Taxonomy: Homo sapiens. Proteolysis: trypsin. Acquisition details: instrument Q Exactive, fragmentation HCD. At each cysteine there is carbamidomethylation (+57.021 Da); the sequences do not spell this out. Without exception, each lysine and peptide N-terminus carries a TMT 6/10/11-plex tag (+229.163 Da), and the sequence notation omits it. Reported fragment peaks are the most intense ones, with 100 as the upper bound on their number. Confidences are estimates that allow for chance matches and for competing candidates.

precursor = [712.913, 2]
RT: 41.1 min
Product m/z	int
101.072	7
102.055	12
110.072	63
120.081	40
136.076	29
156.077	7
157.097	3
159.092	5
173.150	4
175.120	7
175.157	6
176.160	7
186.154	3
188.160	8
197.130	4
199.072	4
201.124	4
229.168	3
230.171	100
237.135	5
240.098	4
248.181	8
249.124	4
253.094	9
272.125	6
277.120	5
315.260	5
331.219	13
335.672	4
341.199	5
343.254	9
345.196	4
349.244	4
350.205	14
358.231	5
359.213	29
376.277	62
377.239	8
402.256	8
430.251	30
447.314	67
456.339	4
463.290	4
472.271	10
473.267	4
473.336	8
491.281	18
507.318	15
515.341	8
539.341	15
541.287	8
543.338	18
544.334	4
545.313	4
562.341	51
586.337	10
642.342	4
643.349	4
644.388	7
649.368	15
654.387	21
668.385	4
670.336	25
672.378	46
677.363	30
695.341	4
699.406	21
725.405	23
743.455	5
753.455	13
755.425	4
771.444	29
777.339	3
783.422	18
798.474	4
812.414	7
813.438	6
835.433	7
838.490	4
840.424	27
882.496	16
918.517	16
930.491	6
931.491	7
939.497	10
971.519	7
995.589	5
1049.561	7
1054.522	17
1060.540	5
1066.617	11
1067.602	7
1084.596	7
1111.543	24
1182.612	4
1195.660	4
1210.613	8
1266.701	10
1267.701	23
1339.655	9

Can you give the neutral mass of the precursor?
Computed: 1423.811 Da. Method: (m/z − 1.00728) × 2.

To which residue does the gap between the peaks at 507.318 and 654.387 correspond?
Difference 147.069, in line with phenylalanine (F) (residue mass 147.068).

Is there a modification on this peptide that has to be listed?
No, nothing to report.

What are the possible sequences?
EAIEVFMK, 90%

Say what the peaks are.
  376.277 y1 +K
  507.318 y2 +M
  654.387 y3 +F
  753.455 y4 +V
  882.496 y5 +E
  995.589 y6 +I
  1066.617 y7 +A
  359.213 b1 +E
  430.251 b2 +A
  543.338 b3 +I
  672.378 b4 +E
  771.444 b5 +V
  918.517 b6 +F
  1049.561 b7 +M
  331.219 a1
  402.256 a2
  515.341 a3
  743.455 a5
  102.055 imm(E)
  120.081 imm(F)
  230.171 cleaved tag

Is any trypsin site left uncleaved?
No.

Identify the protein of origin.
Guanylate-binding protein 2 (GBP2, P32456), residues 361 to 368 (not unique: other genes encoding it, 1).

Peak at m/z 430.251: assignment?
The peak at m/z 430.251 comes from b2, that is, the first 2 residues (EA), charge 1+.